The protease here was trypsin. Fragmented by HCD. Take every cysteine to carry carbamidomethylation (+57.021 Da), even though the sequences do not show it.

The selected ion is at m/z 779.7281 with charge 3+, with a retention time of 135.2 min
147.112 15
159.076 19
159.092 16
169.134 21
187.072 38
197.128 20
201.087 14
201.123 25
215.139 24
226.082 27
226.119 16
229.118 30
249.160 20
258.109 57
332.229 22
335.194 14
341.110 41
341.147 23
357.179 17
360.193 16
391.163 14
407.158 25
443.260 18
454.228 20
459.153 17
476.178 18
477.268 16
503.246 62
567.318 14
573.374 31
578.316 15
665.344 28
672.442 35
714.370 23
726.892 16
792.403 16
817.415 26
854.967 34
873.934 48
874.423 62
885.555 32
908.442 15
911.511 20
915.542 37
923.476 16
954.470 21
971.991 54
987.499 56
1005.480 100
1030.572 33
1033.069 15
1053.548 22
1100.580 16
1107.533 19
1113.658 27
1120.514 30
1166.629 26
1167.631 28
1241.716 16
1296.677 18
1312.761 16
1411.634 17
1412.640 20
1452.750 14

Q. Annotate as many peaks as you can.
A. y1 = 147.11, y4 = 477.27, y5 = 578.32, y6 = 665.34, y8 = 908.44, y9 = 1005.48, y9^2+ = 503.25, y10 = 1120.51, y13 = 1411.63, b2 = 187.07, b3 = 258.11, b7 = 714.37, b5-H2O = 454.23, b6-H2O = 567.32, a2 = 159.08, internal DPQ = 341.15, internal SGFD = 407.16, y13 13C = 1412.64

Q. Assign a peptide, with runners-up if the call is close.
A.
1. DAALTLEVISGFDPQDSTTTQK | 90%

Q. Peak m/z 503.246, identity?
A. Ion: y9^2+. m/z: 503.246. Corresponds to the last 9 residues (PQDSTTTQK), charge 2+.

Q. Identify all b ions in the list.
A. b2, b3 and b7.

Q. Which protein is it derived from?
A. Glutamyl-tRNA(Gln) amidotransferase subunit A (gatA, Q6MRL7, Bdellovibrio bacteriovorus), residues 221 to 242.